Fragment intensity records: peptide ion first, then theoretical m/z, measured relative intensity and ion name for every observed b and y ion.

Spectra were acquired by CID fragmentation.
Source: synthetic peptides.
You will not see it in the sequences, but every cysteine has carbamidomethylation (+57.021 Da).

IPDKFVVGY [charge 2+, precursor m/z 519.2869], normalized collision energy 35
182.081[3] <y1>; 211.144[2] <b2>; 239.103[8] <y2>; 301.171[1] <b5++>; 326.171[1] <b3>; 338.171[3] <y3>; 350.705[1] <b6++>; 400.239[1] <b7++>; 428.750[1] <b8++>; 437.239[1] <y4>;
454.266[1] <b4>; 462.745[100] <y8++>; 584.308[1] <y5>; 601.334[1] <b5>; 700.403[6] <b6>; 712.403[1] <y6>; 799.471[16] <b7>; 827.430[10] <y7>; 856.493[4] <b8>; 924.483[15] <y8>

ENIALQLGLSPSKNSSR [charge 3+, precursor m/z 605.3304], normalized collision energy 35
175.095[1] <y3++>; 175.119[1] <y1>; 232.117[1] <y4++>; 244.093[3] <b2>; 262.151[1] <y2>; 296.164[1] <y5++>; 349.183[1] <y3>; 357.177[2] <b3>; 388.206[19] <y7++>; 428.214[2] <b4>;
431.723[26] <y8++>; 463.226[3] <y4>; 488.265[4] <y9++>; 516.775[32] <y10++>; 541.298[3] <b5>; 573.317[28] <y11++>; 591.321[4] <y5>; 637.347[100] <y12++>; 669.357[1] <b6>; 676.383[2] <b13++>;
678.353[1] <y6>; 693.889[85] <y13++>; 729.407[90] <y14++>; 733.404[1] <b14++>; 775.406[1] <y7>; 776.920[1] <b15++>; 782.441[1] <b7>; 785.949[20] <y15++>; 820.436[1] <b16++>; 839.462[1] <b8>;
842.971[2] <y16++>; 862.438[1] <y8>; 952.546[1] <b9>; 975.522[1] <y9>; 1032.543[1] <y10>; 1039.578[1] <b10>; 1145.627[1] <y11>; 1273.686[1] <y12>

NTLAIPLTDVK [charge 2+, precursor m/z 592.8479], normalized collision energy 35
216.098[17] <b2>; 246.181[2] <y2>; 288.174[1] <y5++>; 329.182[21] <b3>; 361.208[3] <y3>; 400.219[34] <b4>; 428.761[1] <y8++>; 462.256[2] <y4>; 485.303[13] <y9++>; 513.303[44] <b5>;
535.826[2] <y10++>; 575.340[2] <y5>; 610.356[1] <b6>; 672.393[100] <y6>; 723.440[1] <b7>; 785.477[54] <y7>; 824.488[2] <b8>; 856.514[90] <y8>; 939.515[3] <b9>; 969.598[45] <y9>;
1038.583[4] <b10>; 1070.646[1] <y10>

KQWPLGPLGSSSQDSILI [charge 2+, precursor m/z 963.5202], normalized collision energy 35
358.270[1] <y3>; 443.240[15] <b3>; 445.302[1] <y4>; 489.282[1] <b9++>; 540.293[1] <b4>; 560.329[1] <y5>; 576.314[1] <b11++>; 653.377[15] <b5>; 688.388[1] <y6>; 710.398[10] <b6>;
741.373[6] <b14++>; 775.420[7] <y7>; 784.889[6] <b15++>; 807.451[2] <b7>; 841.431[73] <b16++>; 862.452[4] <y8>; 897.973[100] <b17++>; 920.535[12] <b8>; 949.484[3] <y9>; 977.557[3] <b9>;
1006.505[4] <y10>; 1064.589[5] <b10>; 1119.589[1] <y11>; 1151.621[5] <b11>; 1216.642[8] <y12>; 1238.653[3] <b12>; 1273.663[17] <y13>; 1366.711[4] <b13>; 1386.747[1] <y14>; 1481.738[4] <b14>;
1483.800[22] <y15>; 1568.770[3] <b15>; 1669.880[4] <y16>; 1681.854[3] <b16>; 1794.938[1] <b17>; 1797.938[1] <y17>

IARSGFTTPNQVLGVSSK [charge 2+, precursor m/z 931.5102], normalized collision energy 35
321.177[28] <y3>; 341.230[13] <b3>; 420.245[10] <y4>; 428.262[4] <b4>; 466.253[1] <b9++>; 466.264[1] <y9++>; 477.267[54] <y5>; 485.283[4] <b5>; 523.275[3] <b10++>; 565.314[2] <y11++>;
587.304[11] <b11++>; 590.351[62] <y6>; 632.352[16] <b6>; 636.838[7] <b12++>; 689.372[37] <y13++>; 689.419[37] <y7>; 693.380[7] <b13++>; 717.883[2] <y14++>; 721.891[8] <b14++>; 733.399[22] <b7>;
761.399[2] <y15++>; 771.425[8] <b15++>; 814.941[11] <b16++>; 817.478[33] <y8>; 834.447[77] <b8>; 839.450[13] <y16++>; 858.457[12] <b17++>; 874.968[12] <y17++>; 1028.573[97] <y10>; 1045.542[19] <b10>;
1129.621[26] <y11>; 1173.601[37] <b11>; 1230.669[17] <y12>; 1272.670[85] <b12>; 1377.737[4] <y13>; 1385.754[100] <b13>; 1434.759[3] <y14>; 1442.775[31] <b14>; 1521.791[16] <y15>; 1541.844[72] <b15>;
1628.875[16] <b16>; 1715.907[5] <b17>

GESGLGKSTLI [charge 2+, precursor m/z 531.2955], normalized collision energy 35
187.071[12] <b2>; 245.186[15] <y2>; 274.103[10] <b3>; 281.184[1] <y5++>; 315.166[2] <b7++>; 331.125[3] <b4>; 346.234[2] <y3>; 366.237[1] <y7++>; 409.206[4] <b9++>; 433.266[7] <y4>;
438.263[23] <y9++>; 444.209[48] <b5>; 465.748[83] <b10++>; 501.230[8] <b6>; 561.361[10] <y5>; 618.382[100] <y6>; 629.325[15] <b7>; 716.357[6] <b8>; 731.466[11] <y7>; 788.488[17] <y8>;
817.405[29] <b9>; 875.520[29] <y9>; 930.489[91] <b10>

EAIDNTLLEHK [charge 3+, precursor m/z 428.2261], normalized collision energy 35
147.113[1] <y1>; 201.087[2] <b2>; 207.111[1] <y3++>; 263.653[2] <y4++>; 284.172[1] <y2>; 314.171[2] <b3>; 320.195[2] <y5++>; 370.719[28] <y6++>; 427.740[1] <y7++>; 429.198[1] <b4>;
485.254[100] <y8++>; 526.298[4] <y4>; 541.796[31] <y9++>; 543.241[19] <b5>; 568.783[1] <b10++>; 577.314[1] <y10++>; 639.382[3] <y5>; 644.289[4] <b6>; 740.430[1] <y6>; 757.373[3] <b7>

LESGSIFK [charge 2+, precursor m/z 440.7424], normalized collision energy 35
147.113[1] <y1>; 243.134[53] <b2>; 276.163[1] <y5++>; 294.181[2] <y2>; 319.679[1] <y6++>; 330.166[3] <b3>; 384.200[1] <y7++>; 387.187[1] <b4>; 407.265[1] <y3>; 474.219[1] <b5>;
494.297[1] <y4>; 551.319[6] <y5>; 587.304[1] <b6>; 638.351[100] <y6>; 734.372[1] <b7>; 767.393[10] <y7>

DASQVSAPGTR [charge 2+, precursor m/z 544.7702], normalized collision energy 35
175.119[9] <y1>; 187.071[6] <b2>; 251.143[2] <y5++>; 274.103[3] <b3>; 276.167[4] <y2>; 333.188[3] <y3>; 344.193[2] <y7++>; 402.162[27] <b4>; 408.222[5] <y8++>; 430.241[45] <y4>;
451.738[21] <y9++>; 487.257[12] <y10++>; 501.230[82] <b5>; 501.278[82] <y5>; 588.262[100] <b6>; 588.310[100] <y6>; 659.299[22] <b7>; 687.378[68] <y7>; 756.352[2] <b8>; 813.374[4] <b9>;
815.437[3] <y8>; 902.469[3] <y9>; 914.421[6] <b10>; 973.506[1] <y10>

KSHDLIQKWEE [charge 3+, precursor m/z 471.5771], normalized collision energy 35
148.060[12] <y1>; 177.100[1] <b3++>; 216.134[1] <b2>; 234.614[7] <b4++>; 277.103[5] <y2>; 291.156[28] <b5++>; 296.142[1] <y4++>; 347.698[69] <b6++>; 353.193[5] <b3>; 360.172[10] <y5++>;
411.727[14] <b7++>; 416.714[38] <y6++>; 463.182[12] <y3>; 468.220[1] <b4>; 475.775[1] <b8++>; 530.769[1] <y8++>; 568.814[18] <b9++>; 581.304[37] <b5>; 591.277[28] <y4>; 599.299[3] <y9++>;
633.336[100] <b10++>; 642.815[11] <y10++>; 694.388[12] <b6>; 719.336[86] <y5>; 822.447[6] <b7>; 832.420[18] <y6>; 945.504[3] <y7>; 950.542[1] <b8>; 1060.531[1] <y8>; 1136.621[1] <b9>

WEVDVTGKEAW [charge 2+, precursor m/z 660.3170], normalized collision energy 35
205.097[21] <y1>; 276.134[14] <y2>; 316.129[61] <b2>; 346.174[1] <y6++>; 405.177[10] <y3>; 415.198[26] <b3>; 453.222[1] <y8++>; 458.232[2] <b8++>; 502.756[3] <y9++>; 522.753[5] <b9++>;
530.225[34] <b4>; 533.272[10] <y4>; 558.272[32] <b10++>; 567.277[2] <y10++>; 590.293[59] <y5>; 629.293[45] <b5>; 691.341[100] <y6>; 730.341[16] <b6>; 787.362[4] <b7>; 790.409[29] <y7>;
905.436[61] <y8>; 915.457[11] <b8>; 1004.505[100] <y9>; 1044.500[25] <b9>; 1115.537[100] <b10>; 1133.547[7] <y10>

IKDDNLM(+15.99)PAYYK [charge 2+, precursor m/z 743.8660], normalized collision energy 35
242.186[5] <b2>; 310.176[19] <y2>; 350.187[1] <b6++>; 357.213[6] <b3>; 451.228[1] <y7++>; 472.231[16] <b8++>; 472.240[16] <b4>; 473.239[18] <y3>; 507.750[1] <b9++>; 508.250[1] <y8++>;
544.277[4] <y4>; 586.283[6] <b5>; 589.282[1] <b10++>; 623.276[5] <y10++>; 641.329[100] <y5>; 670.813[3] <b11++>; 687.324[46] <y11++>; 699.367[15] <b6>; 788.365[24] <y6>; 846.403[47] <b7>;
901.449[13] <y7>; 943.455[2] <b8>; 1014.492[11] <b9>; 1015.492[28] <y8>; 1130.519[15] <y9>; 1177.556[24] <b10>; 1245.546[64] <y10>; 1340.619[13] <b11>; 1373.641[1] <y11>

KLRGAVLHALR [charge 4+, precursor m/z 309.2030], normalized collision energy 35
133.434[1] <b3+++>; 144.605[1] <y2++>; 166.105[1] <y4+++>; 175.119[3] <y1>; 176.120[1] <b5+++>; 180.124[4] <y3++>; 199.647[1] <b3++>; 209.143[1] <b6+++>; 228.158[1] <b4++>; 236.822[1] <y6+++>;
242.186[1] <b2>; 246.838[1] <b7+++>; 248.653[7] <y4++>; 260.501[1] <y7+++>; 263.677[1] <b5++>; 279.508[1] <y8+++>; 288.203[10] <y2>; 292.524[9] <b8+++>; 305.195[1] <y5++>; 313.211[1] <b6++>;
316.203[1] <b9+++>; 331.542[5] <y9+++>; 353.898[1] <b10+++>; 354.729[1] <y6++>; 359.240[34] <y3>; 369.237[100] <y10+++>; 369.753[100] <b7++>; 390.248[1] <y7++>; 398.287[1] <b3>; 418.759[1] <y8++>;
438.282[2] <b8++>; 455.309[1] <b4>; 473.801[1] <b9++>; 496.299[2] <y4>; 526.346[1] <b5>; 530.343[1] <b10++>; 553.351[1] <y10++>; 609.383[2] <y5>; 625.414[1] <b6>

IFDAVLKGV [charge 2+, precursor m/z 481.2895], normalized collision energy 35
175.108[8] <y2>; 258.181[1] <y5++>; 261.160[55] <b2>; 293.700[1] <y6++>; 303.203[17] <y3>; 376.187[20] <b3>; 394.239[11] <b7++>; 416.287[37] <y4>; 424.747[25] <y8++>; 447.224[16] <b4>;
515.355[16] <y5>; 546.292[15] <b5>; 586.392[26] <y6>; 659.376[14] <b6>; 701.419[100] <y7>; 787.471[14] <b7>; 844.493[20] <b8>; 848.488[11] <y8>